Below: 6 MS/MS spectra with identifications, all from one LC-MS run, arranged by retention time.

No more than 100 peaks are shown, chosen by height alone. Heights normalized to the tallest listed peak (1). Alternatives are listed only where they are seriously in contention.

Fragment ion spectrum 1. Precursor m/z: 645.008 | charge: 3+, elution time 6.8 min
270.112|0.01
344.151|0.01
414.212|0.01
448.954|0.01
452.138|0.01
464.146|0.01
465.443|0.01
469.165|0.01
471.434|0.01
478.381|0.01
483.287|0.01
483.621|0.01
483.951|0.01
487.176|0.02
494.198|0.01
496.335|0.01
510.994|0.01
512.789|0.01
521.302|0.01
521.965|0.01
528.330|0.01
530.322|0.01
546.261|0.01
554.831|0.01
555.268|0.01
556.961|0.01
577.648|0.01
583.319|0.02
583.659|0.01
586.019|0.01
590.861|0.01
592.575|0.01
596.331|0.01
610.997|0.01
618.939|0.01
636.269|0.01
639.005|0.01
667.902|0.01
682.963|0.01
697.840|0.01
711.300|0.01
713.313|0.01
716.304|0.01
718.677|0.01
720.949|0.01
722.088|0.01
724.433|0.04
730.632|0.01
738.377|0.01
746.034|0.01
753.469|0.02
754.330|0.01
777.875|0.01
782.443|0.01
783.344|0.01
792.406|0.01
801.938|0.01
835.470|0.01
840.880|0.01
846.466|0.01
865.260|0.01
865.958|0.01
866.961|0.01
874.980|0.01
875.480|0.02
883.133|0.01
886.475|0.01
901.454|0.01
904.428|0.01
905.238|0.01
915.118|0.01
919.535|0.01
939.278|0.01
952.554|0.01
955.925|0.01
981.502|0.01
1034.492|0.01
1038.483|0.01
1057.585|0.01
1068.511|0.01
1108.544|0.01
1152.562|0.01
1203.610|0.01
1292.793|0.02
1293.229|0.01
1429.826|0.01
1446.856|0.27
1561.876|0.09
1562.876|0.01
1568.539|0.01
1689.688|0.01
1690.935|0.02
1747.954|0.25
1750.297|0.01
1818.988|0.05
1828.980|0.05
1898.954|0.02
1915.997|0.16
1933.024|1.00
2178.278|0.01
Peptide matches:
1. NAGEDPGLARQAPKPRKQ | 0.90
Formula: C81H137N29O26
Calculated monoisotopic mass: 1932.0290 Da
Protein's organism: Homo sapiens
Observed mass: 1932.002 Da
Order not shown by the fragments: P6-G7, P13-K14, P15-Q18
Peak labels:
internal-DPG: 270.112
b5-H2O: 469.165
b5: 487.176
y4: 528.330
b11-H2O 2+: 546.261
y9 2+: 554.831
b11 2+: 555.268
y16 3+: 583.319
y16 3+ isotope: 583.659
prec-H2O 3+: 639.005
y6: 753.469
b8: 754.330
y16-NH3 2+: 865.958
y8: 952.554
y11: 1292.793
y13-NH3: 1429.826
y13: 1446.856
y14: 1561.876
y14 isotope: 1562.876
y15: 1690.935
y16: 1747.954
y17: 1818.988
prec: 1933.024

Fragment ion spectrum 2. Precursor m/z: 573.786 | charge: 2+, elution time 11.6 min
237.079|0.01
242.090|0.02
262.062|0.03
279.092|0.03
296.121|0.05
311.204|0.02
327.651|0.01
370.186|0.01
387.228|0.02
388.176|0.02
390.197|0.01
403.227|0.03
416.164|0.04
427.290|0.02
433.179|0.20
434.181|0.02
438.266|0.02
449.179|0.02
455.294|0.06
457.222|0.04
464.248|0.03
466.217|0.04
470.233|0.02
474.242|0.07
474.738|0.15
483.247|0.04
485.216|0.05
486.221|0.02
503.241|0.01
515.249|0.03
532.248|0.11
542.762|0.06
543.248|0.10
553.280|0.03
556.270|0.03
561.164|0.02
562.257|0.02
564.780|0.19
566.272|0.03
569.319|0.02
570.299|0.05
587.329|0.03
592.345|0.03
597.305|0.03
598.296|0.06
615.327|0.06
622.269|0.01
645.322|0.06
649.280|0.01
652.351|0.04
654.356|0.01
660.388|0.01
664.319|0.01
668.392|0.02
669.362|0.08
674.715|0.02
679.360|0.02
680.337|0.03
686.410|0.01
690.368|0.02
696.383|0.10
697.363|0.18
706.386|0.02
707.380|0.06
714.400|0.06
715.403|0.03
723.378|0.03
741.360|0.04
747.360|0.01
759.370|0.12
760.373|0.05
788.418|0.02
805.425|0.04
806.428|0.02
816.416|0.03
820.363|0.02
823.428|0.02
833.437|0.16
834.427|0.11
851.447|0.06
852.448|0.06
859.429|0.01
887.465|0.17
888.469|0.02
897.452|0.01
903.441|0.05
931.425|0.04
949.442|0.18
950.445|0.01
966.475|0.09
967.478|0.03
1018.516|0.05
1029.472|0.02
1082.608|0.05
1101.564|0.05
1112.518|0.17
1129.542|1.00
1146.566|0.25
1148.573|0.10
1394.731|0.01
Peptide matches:
1. QMKNIVHNY | 0.99
Formula: C50H79N15O14S
Calculated monoisotopic mass: 1145.5652 Da
Protein's organism: Homo sapiens
Observed mass: 1145.557 Da
Order not shown by the fragments: none
Peak labels:
b2-H2O: 242.090
y2-NH3: 279.092
y2: 296.121
b3-H2O: 370.186
y3: 433.179
y3 isotope: 434.181
internal-KNIV: 455.294
b8-H2O 2+: 474.242
b8-NH3 2+: 474.738
b8 2+: 483.247
b4-NH3: 485.216
b4-NH3 isotope: 486.221
y4: 532.248
prec-H2O 2+: 564.780
a5: 587.329
b5-H2O: 597.305
b5-NH3: 598.296
b5: 615.327
y5: 645.322
b6-H2O: 696.383
b6-NH3: 697.363
b6: 714.400
b6 isotope: 715.403
y6: 759.370
y6 isotope: 760.373
b7-H2O: 833.437
b7-NH3: 834.427
b7: 851.447
b7 isotope: 852.448
y7: 887.465
y7 isotope: 888.469
y8: 1018.516
prec: 1146.566

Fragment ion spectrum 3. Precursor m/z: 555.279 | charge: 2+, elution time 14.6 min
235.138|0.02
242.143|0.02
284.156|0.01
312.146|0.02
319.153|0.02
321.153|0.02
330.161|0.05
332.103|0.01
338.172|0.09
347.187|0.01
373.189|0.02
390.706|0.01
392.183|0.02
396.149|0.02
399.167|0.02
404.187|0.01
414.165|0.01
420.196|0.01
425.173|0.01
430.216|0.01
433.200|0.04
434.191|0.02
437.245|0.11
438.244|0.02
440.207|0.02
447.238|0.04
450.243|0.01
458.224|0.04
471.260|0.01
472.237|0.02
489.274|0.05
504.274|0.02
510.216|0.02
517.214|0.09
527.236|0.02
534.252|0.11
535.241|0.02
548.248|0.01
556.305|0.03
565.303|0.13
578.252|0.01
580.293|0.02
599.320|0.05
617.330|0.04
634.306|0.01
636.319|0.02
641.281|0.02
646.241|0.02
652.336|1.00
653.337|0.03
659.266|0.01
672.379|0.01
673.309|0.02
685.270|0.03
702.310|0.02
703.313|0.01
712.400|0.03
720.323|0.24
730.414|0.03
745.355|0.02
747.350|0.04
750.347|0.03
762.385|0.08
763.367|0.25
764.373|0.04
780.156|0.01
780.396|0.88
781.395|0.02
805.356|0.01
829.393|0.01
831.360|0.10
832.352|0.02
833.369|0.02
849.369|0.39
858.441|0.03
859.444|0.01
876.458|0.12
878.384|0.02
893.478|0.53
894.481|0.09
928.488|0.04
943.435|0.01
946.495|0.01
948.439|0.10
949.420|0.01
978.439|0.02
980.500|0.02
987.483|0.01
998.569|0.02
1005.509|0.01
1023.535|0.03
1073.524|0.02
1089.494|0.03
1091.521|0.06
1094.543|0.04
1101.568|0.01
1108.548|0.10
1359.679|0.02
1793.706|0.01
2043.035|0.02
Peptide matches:
1. SELQSQVRY | 0.99
Formula: C47H76N14O17
Calculated monoisotopic mass: 1108.5513 Da
Protein's organism: Homo sapiens
Observed mass: 1108.543 Da
Order not shown by the fragments: S1-E2
Peak labels:
internal-LQ: 242.143
b3-H2O: 312.146
y2-NH3: 321.153
b3: 330.161
y2: 338.172
y6 2+: 390.706
y3: 437.245
y3 isotope: 438.244
b4-H2O: 440.207
y7 2+: 447.238
b4: 458.224
internal-SQVR: 471.260
b5-H2O: 527.236
y4: 565.303
y5-H2O: 634.306
y5: 652.336
y5 isotope: 653.337
b6: 673.309
y6-H2O: 762.385
y6-NH3: 763.367
y6-NH3 isotope: 764.373
y6: 780.396
y6 isotope: 781.395
y7-NH3: 876.458
y7: 893.478
y7 isotope: 894.481
b8: 928.488
y8-NH3: 1005.509

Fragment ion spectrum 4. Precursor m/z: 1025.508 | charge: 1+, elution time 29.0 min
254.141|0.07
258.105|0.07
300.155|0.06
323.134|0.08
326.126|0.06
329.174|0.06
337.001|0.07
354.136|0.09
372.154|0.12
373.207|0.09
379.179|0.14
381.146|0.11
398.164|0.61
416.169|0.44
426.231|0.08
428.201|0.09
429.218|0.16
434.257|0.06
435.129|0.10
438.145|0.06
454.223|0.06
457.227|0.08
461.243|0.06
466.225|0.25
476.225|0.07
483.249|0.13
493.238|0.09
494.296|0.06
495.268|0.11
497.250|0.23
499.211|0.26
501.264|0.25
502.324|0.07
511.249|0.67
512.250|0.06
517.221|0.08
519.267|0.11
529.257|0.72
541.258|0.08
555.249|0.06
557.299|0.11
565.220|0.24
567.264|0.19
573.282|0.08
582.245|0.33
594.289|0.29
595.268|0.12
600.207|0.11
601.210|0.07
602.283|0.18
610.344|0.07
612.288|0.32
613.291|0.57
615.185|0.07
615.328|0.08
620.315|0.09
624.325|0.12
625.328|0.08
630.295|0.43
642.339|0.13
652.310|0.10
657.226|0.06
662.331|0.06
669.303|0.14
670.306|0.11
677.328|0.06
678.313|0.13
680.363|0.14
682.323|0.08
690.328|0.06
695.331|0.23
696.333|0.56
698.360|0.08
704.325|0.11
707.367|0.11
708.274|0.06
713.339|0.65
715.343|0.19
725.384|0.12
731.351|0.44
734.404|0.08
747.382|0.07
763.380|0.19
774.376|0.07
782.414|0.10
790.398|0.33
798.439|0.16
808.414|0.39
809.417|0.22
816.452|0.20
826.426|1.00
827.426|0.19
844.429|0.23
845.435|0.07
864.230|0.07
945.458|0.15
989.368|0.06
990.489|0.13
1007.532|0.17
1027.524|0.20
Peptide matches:
1. GEQTITTLY | 0.99
Formula: C45H72N10O17
Calculated monoisotopic mass: 1024.5077 Da
Protein's organism: Homo sapiens
Observed mass: 1024.501 Da
Order not shown by the fragments: G1-T4
Peak labels:
b4-H2O: 398.164
b4: 416.169
y4: 497.250
a5: 501.264
b5-H2O: 511.249
b5-H2O isotope: 512.250
b5: 529.257
y5: 610.344
b6-H2O: 612.288
b6-NH3: 613.291
b6: 630.295
b7-H2O: 713.339
b7: 731.351
b8-H2O: 826.426
b8-H2O isotope: 827.426
b8: 844.429
b8 isotope: 845.435

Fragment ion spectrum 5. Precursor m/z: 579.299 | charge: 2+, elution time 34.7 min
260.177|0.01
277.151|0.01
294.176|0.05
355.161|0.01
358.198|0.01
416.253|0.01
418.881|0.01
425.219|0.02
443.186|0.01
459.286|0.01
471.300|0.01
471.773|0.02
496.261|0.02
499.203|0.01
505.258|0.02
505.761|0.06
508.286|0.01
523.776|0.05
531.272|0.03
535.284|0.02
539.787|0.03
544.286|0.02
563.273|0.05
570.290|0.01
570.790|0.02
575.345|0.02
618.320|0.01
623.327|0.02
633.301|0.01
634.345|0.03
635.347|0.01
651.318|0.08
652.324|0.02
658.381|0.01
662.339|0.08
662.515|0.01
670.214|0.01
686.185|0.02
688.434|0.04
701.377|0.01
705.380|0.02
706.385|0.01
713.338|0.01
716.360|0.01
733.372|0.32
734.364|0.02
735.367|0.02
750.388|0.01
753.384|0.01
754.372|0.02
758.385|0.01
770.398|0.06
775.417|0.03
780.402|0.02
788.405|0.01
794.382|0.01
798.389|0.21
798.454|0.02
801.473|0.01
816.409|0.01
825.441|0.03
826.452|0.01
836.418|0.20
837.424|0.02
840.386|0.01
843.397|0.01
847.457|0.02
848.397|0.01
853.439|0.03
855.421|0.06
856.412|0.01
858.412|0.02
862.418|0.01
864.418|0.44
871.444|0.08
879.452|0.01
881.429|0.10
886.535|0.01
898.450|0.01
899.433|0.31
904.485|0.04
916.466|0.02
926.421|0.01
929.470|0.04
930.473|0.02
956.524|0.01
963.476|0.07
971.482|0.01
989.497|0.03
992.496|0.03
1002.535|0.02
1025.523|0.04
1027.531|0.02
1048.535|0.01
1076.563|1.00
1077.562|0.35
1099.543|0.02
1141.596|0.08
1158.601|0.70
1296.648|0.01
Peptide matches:
1. RWGYVAMKF | 0.99
Formula: C56H80N14O11S
Calculated monoisotopic mass: 1156.5852 Da
Protein's organism: Homo sapiens
Observed mass: 1156.583 Da
Order not shown by the fragments: R1-G3
Peak labels:
y2-NH3: 277.151
y2: 294.176
b6-H2O 2+: 358.198
y3: 425.219
y4: 496.261
b4: 563.273
prec-H2O 2+: 570.290
prec-NH3 2+: 570.790
a5: 634.345
a5 isotope: 635.347
b5: 662.339
a6: 705.380
a6 isotope: 706.385
b6-NH3: 716.360
b6: 733.372
b6 isotope: 734.364
b6 2nd isotope: 735.367
y6: 758.385
y7-NH3: 798.389
a7: 836.418
a7 isotope: 837.424
b7: 864.418
b8: 992.496
Probable co-eluting peptide: RPYSFFTKL, charge 2, m/z 579.82; its peaks: b5 651.318, b7 899.433, y8 1002.535, b8 1027.531

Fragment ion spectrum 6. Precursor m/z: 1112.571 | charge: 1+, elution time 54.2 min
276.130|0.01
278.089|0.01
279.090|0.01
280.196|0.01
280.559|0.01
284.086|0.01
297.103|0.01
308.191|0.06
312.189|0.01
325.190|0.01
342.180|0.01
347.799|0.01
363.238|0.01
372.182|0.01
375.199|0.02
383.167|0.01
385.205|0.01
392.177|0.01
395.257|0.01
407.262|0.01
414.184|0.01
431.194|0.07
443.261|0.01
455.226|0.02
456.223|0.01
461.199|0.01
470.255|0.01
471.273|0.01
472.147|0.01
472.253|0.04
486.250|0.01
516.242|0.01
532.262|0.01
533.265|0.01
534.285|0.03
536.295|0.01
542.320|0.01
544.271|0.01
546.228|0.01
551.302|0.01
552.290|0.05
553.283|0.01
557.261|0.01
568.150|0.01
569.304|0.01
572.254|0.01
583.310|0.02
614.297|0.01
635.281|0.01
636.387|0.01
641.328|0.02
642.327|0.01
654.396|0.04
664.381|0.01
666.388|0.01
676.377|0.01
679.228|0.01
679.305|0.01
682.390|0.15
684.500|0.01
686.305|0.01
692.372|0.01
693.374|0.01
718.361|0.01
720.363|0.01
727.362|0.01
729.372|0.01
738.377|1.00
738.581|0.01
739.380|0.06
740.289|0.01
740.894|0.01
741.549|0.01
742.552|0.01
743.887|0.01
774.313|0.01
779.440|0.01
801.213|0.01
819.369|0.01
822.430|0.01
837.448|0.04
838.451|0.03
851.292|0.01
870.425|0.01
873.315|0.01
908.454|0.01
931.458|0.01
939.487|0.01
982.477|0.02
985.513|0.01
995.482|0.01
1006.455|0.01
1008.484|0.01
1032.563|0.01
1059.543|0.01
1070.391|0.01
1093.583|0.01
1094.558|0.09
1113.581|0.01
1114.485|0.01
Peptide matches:
1. QFVPPLPEW | 0.99
Formula: C56H77N11O13
Calculated monoisotopic mass: 1111.5702 Da
Protein's organism: Homo sapiens
Observed mass: 1111.564 Da
Order not shown by the fragments: Q1-F2, E8-W9
Peak labels:
b2: 276.130
internal-PPL: 308.191
b3: 375.199
internal-VPPL: 407.262
y3: 431.194
b4-NH3: 455.226
b4-NH3 isotope: 456.223
b4: 472.253
internal-PPLPE: 534.285
y4: 544.271
b5-H2O: 551.302
b5: 569.304
y5: 641.328
y5 isotope: 642.327
a6: 654.396
b6-H2O: 664.381
b6: 682.390
y6-H2O: 720.363
y6: 738.377
y6 isotope: 739.380
b7: 779.440
y7: 837.448
y7 isotope: 838.451
prec-H2O: 1094.558

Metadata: Organism(s): Homo sapiens. Pleural effusion cells lysed; HLA class I complexes immunoprecipitated with W6/32 on Protein A resin, eluted with 10% acetic acid, filtered through a 5 kDa cutoff; Evosep One Whisper 20 SPD, timsTOF Pro 2 DDA with iRT peptides. Conditions of this sample: material: pleural effusion cells; clinical group: epithelioid malignant pleural mesothelioma; extract: HLA class I peptides (W6/32 immunoprecipitation). Digestion: none; peptides measured without protease treatment. Instrument = Bruker Daltonics timsTOF series.